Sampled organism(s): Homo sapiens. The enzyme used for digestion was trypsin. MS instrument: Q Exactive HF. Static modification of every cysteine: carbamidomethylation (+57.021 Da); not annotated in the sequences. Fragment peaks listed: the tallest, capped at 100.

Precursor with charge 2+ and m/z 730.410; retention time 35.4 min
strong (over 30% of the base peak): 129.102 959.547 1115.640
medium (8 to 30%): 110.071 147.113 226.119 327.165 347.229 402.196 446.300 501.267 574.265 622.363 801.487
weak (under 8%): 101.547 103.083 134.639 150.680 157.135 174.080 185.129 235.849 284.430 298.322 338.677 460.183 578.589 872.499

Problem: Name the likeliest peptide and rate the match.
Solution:
1) TDKGVSAAGQVVSLK (almost certain, 99%)

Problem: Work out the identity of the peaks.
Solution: {"y1": 147.11, "y3": 347.23, "y4": 446.30, "y8": 801.49, "y10": 959.55, "y12": 1115.64, "y13²⁺": 622.36, "b4": 402.20, "b5": 501.27, "y1-H2O": 129.10, "b3-H2O": 327.17}

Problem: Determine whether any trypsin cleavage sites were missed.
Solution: 1, after K3.

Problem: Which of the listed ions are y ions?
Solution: y1, y3, y4, y8, y10, y12 and y13.

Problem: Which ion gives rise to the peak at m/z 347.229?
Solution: For m/z 347.229, the assignment is y3: the last 3 residues (SLK), charge 1+.

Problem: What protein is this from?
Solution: Pseudouridylate synthase 1 homolog (PUS1, Q9Y606), residues 145 to 159.